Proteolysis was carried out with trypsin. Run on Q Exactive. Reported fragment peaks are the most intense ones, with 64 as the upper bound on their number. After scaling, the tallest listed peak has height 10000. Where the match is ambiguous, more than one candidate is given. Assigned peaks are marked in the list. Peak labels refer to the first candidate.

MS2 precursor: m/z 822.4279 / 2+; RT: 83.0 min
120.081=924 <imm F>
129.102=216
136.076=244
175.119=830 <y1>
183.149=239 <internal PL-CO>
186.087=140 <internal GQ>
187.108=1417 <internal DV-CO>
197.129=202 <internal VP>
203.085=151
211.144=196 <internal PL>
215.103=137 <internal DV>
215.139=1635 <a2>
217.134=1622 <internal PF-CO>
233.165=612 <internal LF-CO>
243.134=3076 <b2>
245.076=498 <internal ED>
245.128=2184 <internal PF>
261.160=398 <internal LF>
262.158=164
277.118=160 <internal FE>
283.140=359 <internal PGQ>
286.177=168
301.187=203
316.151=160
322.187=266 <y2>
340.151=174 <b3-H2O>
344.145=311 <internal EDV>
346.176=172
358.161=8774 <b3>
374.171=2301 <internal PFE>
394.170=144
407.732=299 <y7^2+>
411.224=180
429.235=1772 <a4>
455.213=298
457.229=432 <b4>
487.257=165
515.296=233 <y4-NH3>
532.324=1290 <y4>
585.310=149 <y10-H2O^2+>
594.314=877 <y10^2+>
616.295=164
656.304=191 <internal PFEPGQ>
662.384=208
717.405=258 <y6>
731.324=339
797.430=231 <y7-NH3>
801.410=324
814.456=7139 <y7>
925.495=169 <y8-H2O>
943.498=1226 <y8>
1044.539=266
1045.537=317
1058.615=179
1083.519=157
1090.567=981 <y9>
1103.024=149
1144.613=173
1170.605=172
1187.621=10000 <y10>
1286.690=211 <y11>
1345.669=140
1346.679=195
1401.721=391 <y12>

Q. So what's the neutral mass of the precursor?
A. Neutral mass: 1642.841 Da; formula: (m/z − 1.00728) × 2.

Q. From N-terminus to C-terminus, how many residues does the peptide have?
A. 14 amino acid residues.

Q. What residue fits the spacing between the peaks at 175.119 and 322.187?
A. The difference is 147.068, which corresponds to phenylalanine (F), residue mass 147.068.

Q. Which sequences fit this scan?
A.
  LEDVPFEPGQPLFR (firm, 99%)

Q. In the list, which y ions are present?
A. y1, y2, y4, y6, y7, y8, y9, y10, y11 and y12.